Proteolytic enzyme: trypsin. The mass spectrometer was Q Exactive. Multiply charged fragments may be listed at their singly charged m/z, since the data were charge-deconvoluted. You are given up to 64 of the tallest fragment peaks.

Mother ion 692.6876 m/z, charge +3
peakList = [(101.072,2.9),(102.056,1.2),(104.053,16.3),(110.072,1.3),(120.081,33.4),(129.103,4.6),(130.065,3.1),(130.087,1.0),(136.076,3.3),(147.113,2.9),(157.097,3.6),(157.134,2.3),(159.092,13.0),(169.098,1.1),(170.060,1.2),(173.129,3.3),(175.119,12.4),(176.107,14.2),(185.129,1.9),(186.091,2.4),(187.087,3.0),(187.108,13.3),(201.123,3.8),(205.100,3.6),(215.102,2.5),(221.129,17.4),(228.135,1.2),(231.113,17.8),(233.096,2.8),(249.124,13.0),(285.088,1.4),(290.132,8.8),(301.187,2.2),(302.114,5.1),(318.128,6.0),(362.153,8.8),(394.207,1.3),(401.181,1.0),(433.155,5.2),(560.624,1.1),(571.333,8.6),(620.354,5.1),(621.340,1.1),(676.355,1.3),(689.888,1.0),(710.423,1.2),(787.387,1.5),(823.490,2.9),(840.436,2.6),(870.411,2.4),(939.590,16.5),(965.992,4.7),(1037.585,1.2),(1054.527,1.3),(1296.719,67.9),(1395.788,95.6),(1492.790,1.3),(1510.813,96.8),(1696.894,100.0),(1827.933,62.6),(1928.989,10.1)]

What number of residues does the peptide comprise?
The peptide is 17 residues long.

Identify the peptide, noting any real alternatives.
FTMWDVGGQDVLRPLWR [high, 99%]

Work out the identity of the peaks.
imm(Q) = 101.072 | imm(M) = 104.053 | imm(F) = 120.081 | internal VG-CO = 129.103 | internal VG = 157.097 | imm(W) = 159.092 | y1 = 175.119 | internal DV-CO = 187.108 | internal TM-CO = 205.100 | internal DV = 215.102 | a2 = 221.129 | b2-H2O = 231.113 | internal TM = 233.096 | b2 = 249.124 | internal MW-CO = 290.132 | internal WD = 302.114 | internal MW = 318.128 | b3-H2O = 362.153 | internal WDV = 401.181 | internal MWD = 433.155 | y4 = 571.333 | y10 2+ = 620.354 | y12-NH3 2+ = 689.888 | y6-NH3 = 823.490 | y14-NH3 2+ = 840.436 | y7 = 939.590 | y8-NH3 = 1037.585 | y11 = 1296.719 | y12 = 1395.788 | y13 = 1510.813 | y14 = 1696.894 | y15 = 1827.933 | y16 = 1928.989

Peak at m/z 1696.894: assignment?
mz=1696.894; ion=y14; description=the last 14 residues (WDVGGQDVLRPLWR), charge 1+